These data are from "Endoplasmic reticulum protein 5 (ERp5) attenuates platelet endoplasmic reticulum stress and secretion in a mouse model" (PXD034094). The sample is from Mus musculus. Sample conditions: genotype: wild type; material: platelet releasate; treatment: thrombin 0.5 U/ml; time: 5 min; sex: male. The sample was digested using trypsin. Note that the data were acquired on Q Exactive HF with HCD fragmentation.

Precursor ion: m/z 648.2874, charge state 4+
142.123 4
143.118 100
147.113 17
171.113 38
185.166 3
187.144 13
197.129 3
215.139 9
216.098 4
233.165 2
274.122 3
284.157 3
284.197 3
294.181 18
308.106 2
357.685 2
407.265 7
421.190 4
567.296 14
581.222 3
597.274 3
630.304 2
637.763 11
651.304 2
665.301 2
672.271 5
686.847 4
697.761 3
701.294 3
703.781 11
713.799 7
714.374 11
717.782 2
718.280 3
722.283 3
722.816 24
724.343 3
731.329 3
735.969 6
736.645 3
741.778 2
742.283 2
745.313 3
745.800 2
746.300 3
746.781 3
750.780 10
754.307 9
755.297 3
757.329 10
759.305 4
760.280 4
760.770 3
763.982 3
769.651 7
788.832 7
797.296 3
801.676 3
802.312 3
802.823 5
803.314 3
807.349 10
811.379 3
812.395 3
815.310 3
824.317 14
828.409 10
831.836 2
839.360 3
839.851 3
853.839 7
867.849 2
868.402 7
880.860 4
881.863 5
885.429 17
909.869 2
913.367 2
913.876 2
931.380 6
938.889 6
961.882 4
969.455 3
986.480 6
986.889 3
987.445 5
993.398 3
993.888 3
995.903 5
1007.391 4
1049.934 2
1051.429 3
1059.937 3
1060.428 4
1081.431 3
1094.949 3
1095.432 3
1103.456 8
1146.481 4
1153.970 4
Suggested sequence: AVLTSQETLFGGSDC[Carbamidomethyl]TGNFC[Carbamidomethyl]LFK with a calcium ion in place of two protons (+37.947 Da); the site is not settled, 0.90
Fragment assignments:
a2: 143.118
y1: 147.113
b2: 171.113
LT-CO internal: 187.144
LT-H2O internal: 197.129
LT internal: 215.139
SQ internal: 216.098
C[Carbamidomethyl]L internal: 274.122
b3: 284.197
y2: 294.181
FC[Carbamidomethyl] internal: 308.106
y5²⁺: 357.685
y3: 407.265
FC[Carbamidomethyl]L internal: 421.190
y4: 567.296
y13-H2O²⁺: 741.778
y13-H2O²⁺ iso1: 742.283
y13²⁺: 750.780
y6-NH3: 811.379
y14-H2O²⁺: 815.310
y14²⁺: 824.317
y6: 828.409
y7-NH3: 868.402
y15²⁺: 880.860
y7: 885.429
y16²⁺: 931.380
y8-NH3: 969.455
y8: 986.480
y17-H2O²⁺: 986.889
y17²⁺: 995.903
y18-NH3²⁺: 1051.429
y18²⁺: 1059.937
y19²⁺: 1103.456
y20²⁺: 1153.970